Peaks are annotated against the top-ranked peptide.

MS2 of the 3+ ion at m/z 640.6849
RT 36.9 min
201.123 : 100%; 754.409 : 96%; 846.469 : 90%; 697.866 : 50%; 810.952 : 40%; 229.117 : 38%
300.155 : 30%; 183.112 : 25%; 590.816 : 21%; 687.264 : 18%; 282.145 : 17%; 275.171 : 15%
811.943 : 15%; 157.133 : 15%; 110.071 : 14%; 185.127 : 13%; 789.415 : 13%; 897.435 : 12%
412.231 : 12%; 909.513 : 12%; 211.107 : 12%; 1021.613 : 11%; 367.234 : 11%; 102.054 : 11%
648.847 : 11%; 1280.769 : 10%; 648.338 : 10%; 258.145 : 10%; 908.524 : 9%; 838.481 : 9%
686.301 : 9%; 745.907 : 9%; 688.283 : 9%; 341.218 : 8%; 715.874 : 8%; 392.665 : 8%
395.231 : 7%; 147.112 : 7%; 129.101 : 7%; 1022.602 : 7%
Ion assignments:
mz,ion
147.112,y1
275.171,y2
412.231,y3
590.816,y9^2+
648.338,y10^2+
697.866,y11^2+
754.409,y12^2+
810.952,y13^2+
846.469,y14^2+
229.117,b2
300.155,b3
129.101,y1-H2O
258.145,y2-NH3
211.107,b2-H2O
282.145,b3-H2O
395.231,b4-H2O
745.907,b13-H2O^2+
102.054,a1
201.123,a2
157.133,int. AI-CO
185.127,int. AI
110.071,Imm-H
Peptide: EVAIIVDQRAWNLHQK (confident)
Mods: none; Mass error: -2.5 ppm; Share of listed intensity explained: 75%; Cleavages seen: 9 of 15; From protein: D-glutamate cyclase, mitochondrial (DGLUCY, Q7Z3D6); Position in protein: 370-385; Protein's organism: Homo sapiens; Neutral mass: 1919.033 Da; Residues the ladder does not order: E1-V2, Q8-L13

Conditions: The sample comes from Homo sapiens. Digest: trypsin. For these spectra the fragmentation method was HCD.